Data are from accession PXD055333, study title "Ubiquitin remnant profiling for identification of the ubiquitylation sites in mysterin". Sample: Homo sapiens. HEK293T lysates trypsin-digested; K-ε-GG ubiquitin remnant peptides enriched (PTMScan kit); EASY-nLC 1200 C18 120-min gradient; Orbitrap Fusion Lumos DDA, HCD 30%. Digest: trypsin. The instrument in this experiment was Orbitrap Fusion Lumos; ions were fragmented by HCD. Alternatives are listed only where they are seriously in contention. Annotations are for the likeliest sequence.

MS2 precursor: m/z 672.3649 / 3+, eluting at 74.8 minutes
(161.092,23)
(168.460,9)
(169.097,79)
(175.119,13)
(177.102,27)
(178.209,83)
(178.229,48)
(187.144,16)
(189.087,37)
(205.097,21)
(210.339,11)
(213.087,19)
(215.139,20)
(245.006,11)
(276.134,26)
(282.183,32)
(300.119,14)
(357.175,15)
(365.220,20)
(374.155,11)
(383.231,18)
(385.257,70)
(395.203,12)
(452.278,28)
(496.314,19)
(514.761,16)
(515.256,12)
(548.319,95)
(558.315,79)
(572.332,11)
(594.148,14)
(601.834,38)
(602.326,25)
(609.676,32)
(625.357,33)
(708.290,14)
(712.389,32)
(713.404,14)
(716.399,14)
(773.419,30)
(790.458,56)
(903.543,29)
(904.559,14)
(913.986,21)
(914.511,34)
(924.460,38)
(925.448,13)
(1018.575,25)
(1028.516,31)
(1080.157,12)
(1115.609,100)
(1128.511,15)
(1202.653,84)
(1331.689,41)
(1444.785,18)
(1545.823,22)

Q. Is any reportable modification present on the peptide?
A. Yes, record a diglycine remnant of ubiquitin on K13.

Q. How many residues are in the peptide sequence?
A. 17 residues in total.

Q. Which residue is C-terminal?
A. R, arginine.

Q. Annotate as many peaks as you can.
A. 175.119 [y1+ +R] | 385.257 [y3+ +PL] | 548.319 [y4+ +Y] | 790.458 [y5+ +K(+114.04)] | 903.543 [y6+ +I] | 452.278 [y6++] | 1018.575 [y7+ +D] | 1115.609 [y8+ +P] | 558.315 [y8++] | 1202.653 [y9+ +S] | 601.834 [y9++] | 1331.689 [y10+ +E] | 1444.785 [y11+ +L] | 1545.823 [y12+ +T] | 773.419 [y12++] | 609.676 [y15+++ +PAI] | 189.087 [b2+ +ST] | 357.175 [b4+ +PA] | 161.092 [a2+] | 169.097 [int. PA] | 187.144 [int. IT-CO] | 213.087 [int. PD] | 215.139 [int. IT] | 282.183 [int. PAI] | 300.119 [int. SPD] | 383.231 [int. TPAI] | 496.314 [int. PAITL] | 625.357 [int. PAITLE]

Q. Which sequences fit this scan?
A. STPAITLESPDIK(+114.04)YPLR
Reliability: 99%
Alternatives: none